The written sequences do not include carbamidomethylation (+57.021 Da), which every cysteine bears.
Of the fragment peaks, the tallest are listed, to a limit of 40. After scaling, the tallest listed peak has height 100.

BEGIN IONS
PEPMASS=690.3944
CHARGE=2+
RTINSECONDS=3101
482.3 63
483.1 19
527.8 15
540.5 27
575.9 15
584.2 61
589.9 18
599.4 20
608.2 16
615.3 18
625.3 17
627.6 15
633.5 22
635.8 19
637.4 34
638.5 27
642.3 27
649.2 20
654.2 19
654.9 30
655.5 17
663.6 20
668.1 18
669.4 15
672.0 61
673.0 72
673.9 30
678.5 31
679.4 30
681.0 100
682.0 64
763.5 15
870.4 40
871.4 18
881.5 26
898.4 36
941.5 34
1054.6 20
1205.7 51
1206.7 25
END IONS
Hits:
#1 LVILANNCPPLR: 0.99
Mass error: -0.9 ppm; Intensity explained: 37%; Precursor neutral mass: 1378.774 Da
Ions assigned: 482.3 y4 | 483.1 y4 isotope | 527.8 y9^2 | 584.2 y10^2 | 625.3 y5-17 | 642.3 y5 | 870.4 y7 | 871.4 y7 isotope | 881.5 b8-17 | 898.4 b8 | 941.5 y8 | 1054.6 y9 | 1205.7 b11 | 1206.7 b11 isotope

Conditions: The enzyme used for digestion was trypsin. Fragmentation was done with CID. Fragments were measured at unit resolution, so match them within 0.5 m/z.